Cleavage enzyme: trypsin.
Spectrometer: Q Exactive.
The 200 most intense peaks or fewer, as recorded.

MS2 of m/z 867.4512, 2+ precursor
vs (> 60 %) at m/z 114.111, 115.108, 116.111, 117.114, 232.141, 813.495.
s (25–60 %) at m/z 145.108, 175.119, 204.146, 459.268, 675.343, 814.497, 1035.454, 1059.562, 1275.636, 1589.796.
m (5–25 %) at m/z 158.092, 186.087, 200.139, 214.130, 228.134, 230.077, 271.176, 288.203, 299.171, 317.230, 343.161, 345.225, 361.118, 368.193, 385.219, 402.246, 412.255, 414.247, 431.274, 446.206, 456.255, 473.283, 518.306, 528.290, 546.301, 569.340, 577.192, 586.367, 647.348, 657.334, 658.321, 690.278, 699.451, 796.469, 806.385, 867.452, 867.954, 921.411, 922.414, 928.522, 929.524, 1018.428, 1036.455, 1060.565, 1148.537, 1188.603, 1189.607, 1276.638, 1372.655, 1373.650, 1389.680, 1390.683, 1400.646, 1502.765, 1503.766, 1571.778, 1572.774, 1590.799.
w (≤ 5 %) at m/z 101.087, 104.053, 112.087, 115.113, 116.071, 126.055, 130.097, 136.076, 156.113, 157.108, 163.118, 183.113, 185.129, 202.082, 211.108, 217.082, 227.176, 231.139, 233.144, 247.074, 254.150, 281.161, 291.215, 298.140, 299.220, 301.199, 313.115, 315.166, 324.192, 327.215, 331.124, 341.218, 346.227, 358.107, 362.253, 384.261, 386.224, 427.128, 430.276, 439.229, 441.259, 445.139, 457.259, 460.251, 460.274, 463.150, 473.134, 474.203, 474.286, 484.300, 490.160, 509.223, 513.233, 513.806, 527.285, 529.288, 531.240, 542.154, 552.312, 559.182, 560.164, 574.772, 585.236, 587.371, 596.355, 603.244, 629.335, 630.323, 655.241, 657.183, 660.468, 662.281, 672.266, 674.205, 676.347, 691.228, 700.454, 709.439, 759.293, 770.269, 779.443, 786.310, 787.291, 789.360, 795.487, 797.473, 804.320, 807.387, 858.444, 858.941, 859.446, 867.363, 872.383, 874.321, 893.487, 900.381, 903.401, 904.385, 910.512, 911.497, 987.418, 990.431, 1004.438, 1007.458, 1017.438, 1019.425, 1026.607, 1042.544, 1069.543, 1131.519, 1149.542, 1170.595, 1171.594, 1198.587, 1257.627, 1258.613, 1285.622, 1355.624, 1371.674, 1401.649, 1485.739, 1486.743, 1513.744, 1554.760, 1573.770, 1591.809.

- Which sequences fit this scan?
  (itraq4)-SLNSEMDNILANLR
Assignment confidence: almost certain, 99%
Other possibilities: nothing close

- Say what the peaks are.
  175.12,y1
288.20,y2
402.25,y3
473.28,y4
586.37,y5
699.45,y6
813.50,y7
928.52,y8
1059.56,y9
1188.60,y10
1275.64,y11
1389.68,y12
1502.77,y13
232.14,b1
345.23,b2
459.27,b3
546.30,b4
675.34,b5
806.39,b6
921.41,b7
1035.45,b8
1148.54,b9
157.11,y1-H2O
158.09,y1-NH3
271.18,y2-NH3
385.22,y3-NH3
456.26,y4-NH3
569.34,y5-NH3
796.47,y7-NH3
910.51,y8-H2O
911.50,y8-NH3
1042.54,y9-NH3
1170.60,y10-H2O
1257.63,y11-H2O
1258.61,y11-NH3
1371.67,y12-H2O
1372.66,y12-NH3
1485.74,y13-NH3
327.22,b2-H2O
441.26,b3-H2O
528.29,b4-H2O
657.33,b5-H2O
658.32,b5-NH3
789.36,b6-NH3
903.40,b7-H2O
904.39,b7-NH3
1017.44,b8-H2O
1018.43,b8-NH3
1131.52,b9-NH3
204.15,a1
317.23,a2
431.27,a3
518.31,a4
647.35,a5
1007.46,a8
858.44,precursor-H2O^2+
858.94,precursor-NH3^2+
867.45,precursor^2+
185.13,internal LA
186.09,internal AN
200.14,internal LN-CO
202.08,internal NS
217.08,internal SE
227.18,internal IL
228.13,internal LN
230.08,internal DN
247.07,internal MD
299.17,internal LAN
313.12,internal NSE-H2O
315.17,internal LNS
331.12,internal NSE
341.22,internal NIL
343.16,internal DNI
361.12,internal MDN
412.26,internal NILA
463.15,internal SEMD
474.20,internal MDNI
490.16,internal EMDN
104.05,imm. M
112.09,imm. R-NH3
145.11,cleaved tag
114.11,reporter ion
115.11,reporter ion
115.11,reporter ion
116.11,reporter ion
117.11,reporter ion
233.14,b1 M+1
346.23,b2 M+1
386.22,y3-NH3 M+1
457.26,y4-NH3 M+1
460.27,b3 M+1
474.29,y4 M+1
587.37,y5 M+1
676.35,b5 M+1
700.45,y6 M+1
797.47,y7-NH3 M+1
807.39,b6 M+1
814.50,y7 M+1
859.45,precursor-NH3^2+ M+1
867.95,precursor^2+ M+1
922.41,b7 M+1
929.52,y8 M+1
1019.43,b8-NH3 M+1
1036.46,b8 M+1
1060.57,y9 M+1
1149.54,b9 M+1
1171.59,y10-H2O M+1
1189.61,y10 M+1
1276.64,y11 M+1
1373.65,y12-NH3 M+1
1390.68,y12 M+1
1486.74,y13-NH3 M+1
1503.77,y13 M+1

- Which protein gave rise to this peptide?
  Trifunctional enzyme subunit alpha, mitochondrial (Hadha, Q8BMS1), residues 647 to 660.